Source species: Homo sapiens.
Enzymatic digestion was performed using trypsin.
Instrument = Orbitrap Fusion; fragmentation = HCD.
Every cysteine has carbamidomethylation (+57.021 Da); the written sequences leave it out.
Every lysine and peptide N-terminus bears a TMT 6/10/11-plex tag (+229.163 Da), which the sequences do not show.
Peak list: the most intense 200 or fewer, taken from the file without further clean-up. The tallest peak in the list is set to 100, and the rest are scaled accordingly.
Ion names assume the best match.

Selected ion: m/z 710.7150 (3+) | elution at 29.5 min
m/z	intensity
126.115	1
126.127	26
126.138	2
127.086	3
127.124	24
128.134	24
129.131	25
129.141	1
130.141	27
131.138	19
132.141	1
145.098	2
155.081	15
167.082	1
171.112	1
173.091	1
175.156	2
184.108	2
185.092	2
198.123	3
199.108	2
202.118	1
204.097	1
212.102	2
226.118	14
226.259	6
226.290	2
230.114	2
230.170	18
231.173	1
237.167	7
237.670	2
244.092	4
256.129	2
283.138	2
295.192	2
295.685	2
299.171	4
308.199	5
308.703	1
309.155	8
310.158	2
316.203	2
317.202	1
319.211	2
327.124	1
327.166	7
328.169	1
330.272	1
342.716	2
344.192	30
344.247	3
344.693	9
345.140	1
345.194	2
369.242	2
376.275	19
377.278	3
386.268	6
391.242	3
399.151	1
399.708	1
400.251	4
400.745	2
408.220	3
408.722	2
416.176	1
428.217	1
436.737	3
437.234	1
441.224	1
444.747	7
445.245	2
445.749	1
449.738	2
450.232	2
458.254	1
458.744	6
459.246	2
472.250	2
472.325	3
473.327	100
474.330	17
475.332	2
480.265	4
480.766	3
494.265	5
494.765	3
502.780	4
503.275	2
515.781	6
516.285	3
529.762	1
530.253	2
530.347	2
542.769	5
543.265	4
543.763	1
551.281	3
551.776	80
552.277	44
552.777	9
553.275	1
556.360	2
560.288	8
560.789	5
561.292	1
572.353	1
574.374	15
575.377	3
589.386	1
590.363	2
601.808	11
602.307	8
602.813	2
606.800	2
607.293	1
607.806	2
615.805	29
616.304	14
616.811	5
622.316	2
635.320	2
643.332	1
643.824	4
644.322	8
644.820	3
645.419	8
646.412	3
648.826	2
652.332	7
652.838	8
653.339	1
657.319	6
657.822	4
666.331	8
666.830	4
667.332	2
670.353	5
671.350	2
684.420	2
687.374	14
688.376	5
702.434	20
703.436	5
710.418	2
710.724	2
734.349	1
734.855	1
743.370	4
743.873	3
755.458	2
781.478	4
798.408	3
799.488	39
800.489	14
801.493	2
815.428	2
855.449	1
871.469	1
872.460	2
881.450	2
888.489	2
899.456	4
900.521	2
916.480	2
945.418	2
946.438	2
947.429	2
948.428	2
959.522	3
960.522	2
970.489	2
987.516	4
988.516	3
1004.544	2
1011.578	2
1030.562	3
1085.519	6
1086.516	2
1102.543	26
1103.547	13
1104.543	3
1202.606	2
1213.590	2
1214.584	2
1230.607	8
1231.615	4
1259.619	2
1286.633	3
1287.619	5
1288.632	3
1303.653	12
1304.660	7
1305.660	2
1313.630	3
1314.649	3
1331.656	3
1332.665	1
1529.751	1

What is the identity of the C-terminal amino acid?
Lysine, i.e. K.

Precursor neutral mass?
The value is 2129.123 Da, the product of (m/z − 1.00728) and 3.

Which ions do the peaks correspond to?
473.327 y2 | 551.776 b7++ | 552.277 b7++ 13C | 799.488 y6 | 344.192 b3++ | 615.805 b8++ | 130.141 tag reporter | 126.127 tag reporter | 1102.543 b7 | 129.131 tag reporter | 128.134 tag reporter | 127.124 tag reporter | 702.434 y5 | 376.275 y1 | 131.138 tag reporter | 230.170 whole tag | 474.330 y2 13C | 155.081 internal PG | 574.374 y3 | 687.374 b3 | 226.118 internal PGA | 616.304 b8++ 13C | 800.489 y6 13C | 1103.547 b7 13C | 1303.653 a9 | 344.693 b3++ 13C | 552.777 b7++ 13C2 | 309.155 internal QTP-H2O | 1230.607 b8 | 666.331 b9++ | 645.419 y4 | 1304.660 a9 13C | 237.167 y2++ | 327.166 internal QTP | 657.319 b9-H2O++ | 386.268 b1 | 458.744 b5++ | 1085.519 b7-NH3 | 703.436 y5 13C | 494.265 b6++ | 670.353 b3-NH3 | 688.376 b3 13C | 542.769 b7-H2O++ | 616.811 b8++ 13C2 | 400.251 y6++ | 657.822 b9-H2O++ 13C | 987.516 b6 | 781.478 y6-H2O | 543.265 b7-H2O++ 13C | 666.830 b9++ 13C | 899.456 b5-NH3 | 1231.615 b8 13C | 743.370 b11++ | 244.092 internal DQ | 798.408 b4-NH3 | 494.765 b6++ 13C | 575.377 y3 13C | 1331.656 b9 | 127.086 internal PG-CO | 1104.543 b7 13C2 | 408.220 b4++ | 391.242 y6-H2O++ | 1313.630 b9-H2O | 743.873 b11++ 13C | 959.522 a6 | 988.516 b6 13C | 377.278 y1 13C | 1086.516 b7-NH3 13C | 459.246 b5++ 13C | 815.428 b4 | 475.332 y2 13C2 | 1202.606 a8 | 606.800 b8-H2O++ | 900.521 y7 | 667.332 b9++ 13C2 | 916.480 b5 | 345.194 b3++ 13C2 | 230.114 internal QT | 256.129 internal TPG | 671.350 b3-NH3 13C | 342.716 y5-H2O++ | 310.158 internal QTP-H2O 13C | 1305.660 a9 13C2 | 1011.578 y8-NH3 | 960.522 a6 13C | 449.738 b5-H2O++ | 684.420 y5-H2O | 1214.584 b8-NH3 13C | 888.489 a5 | 145.098 internal TA-CO | 970.489 b6-NH3 | 212.102 internal QT-H2O | 801.493 y6 13C2 | 556.360 y3-H2O | 199.108 internal TP | 450.232 b5-NH3++ | 237.670 y2++ 13C | 408.722 b4++ 13C | 1213.590 b8-NH3 | 171.112 internal TP-CO | 607.293 b8-NH3++ | 173.091 internal TA | 1332.665 b9 13C | 543.763 b7-H2O++ 13C2 | 231.173 whole tag 13C | 553.275 b7++ 13C3 | 129.141 tag reporter | 399.708 b4-NH3++ | 345.140 internal DQT | 126.115 tag reporter | 416.176 internal DQTA | 328.169 internal QTP 13C | 572.353 b2 | 132.141 tag reporter 13C | 202.118 internal QT-CO

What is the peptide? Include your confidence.
RWDQTADQTPGATPK
How sure: high, 99%

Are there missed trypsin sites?
Missed sites: 1, after R1.

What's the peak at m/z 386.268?
What appears at m/z 386.268 is b1, namely the first residue (R), charge 1+.

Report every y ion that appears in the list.
y1, y2, y3, y4, y5, y6 and y7.

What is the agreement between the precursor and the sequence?
Taking 710.7163 as the calculated m/z, the error equals -1.8 ppm.